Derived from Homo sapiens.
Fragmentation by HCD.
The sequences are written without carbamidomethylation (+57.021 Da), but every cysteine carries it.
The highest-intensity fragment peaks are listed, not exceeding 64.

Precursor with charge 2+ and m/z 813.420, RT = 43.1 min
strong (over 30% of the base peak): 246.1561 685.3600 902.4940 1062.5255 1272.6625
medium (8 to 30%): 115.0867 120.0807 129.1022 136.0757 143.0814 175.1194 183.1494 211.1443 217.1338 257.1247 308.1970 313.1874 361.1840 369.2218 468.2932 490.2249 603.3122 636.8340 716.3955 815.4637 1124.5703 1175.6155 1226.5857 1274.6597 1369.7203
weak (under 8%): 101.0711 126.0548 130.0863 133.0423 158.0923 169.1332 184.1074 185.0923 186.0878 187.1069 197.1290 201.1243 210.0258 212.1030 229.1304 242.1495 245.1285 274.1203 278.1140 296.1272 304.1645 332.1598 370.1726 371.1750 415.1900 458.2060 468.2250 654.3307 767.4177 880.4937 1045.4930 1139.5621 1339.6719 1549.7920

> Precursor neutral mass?
The m/z less the proton mass (1.00728), all multiplied by 2, is 1624.825 Da.

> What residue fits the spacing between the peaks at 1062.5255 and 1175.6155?
Gap 113.0900: leucine or isoleucine (L/I), residue mass 113.0841.

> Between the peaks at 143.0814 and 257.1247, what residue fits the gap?
Spacing 114.0433 -> asparagine (N), residue mass 114.0429.

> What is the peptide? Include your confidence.
AANPPLCSVLLEDAR, 99%

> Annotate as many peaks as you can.
y1 (175.12), y2 (246.16), y3 (361.18), y4 (490.22), y5 (603.31), y6 (716.40), y7 (815.46), y8 (902.49), y9 (1062.53), y10 (1175.62), y11 (1272.66), y11^2 (636.83), y12 (1369.72), y12^2 (685.36), b2 (143.08), b3 (257.12), y1-NH3 (158.09), y9-NH3 (1045.49), a2 (115.09), a3 (229.13), internal-PL-CO (183.15), internal-NP-CO (184.11), internal-AN (186.09), internal-SV (187.11), internal-PL (211.14), internal-NP (212.10), internal-LC (274.12), internal-PPL (308.20), internal-PLC (371.18), internal-PLCS (458.21), internal-PPLC (468.23), internal-PPLCSV (654.33), imm C(cam) (133.04)

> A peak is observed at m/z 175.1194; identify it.
Identity of m/z 175.1194: y1 - the last residue (R), charge 1+.

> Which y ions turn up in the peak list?
y1, y2, y3, y4, y5, y6, y7, y8, y9, y10, y11 and y12.

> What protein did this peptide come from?
Probable C-mannosyltransferase DPY19L2 (DPY19L2, Q6NUT2), residues 726 to 740.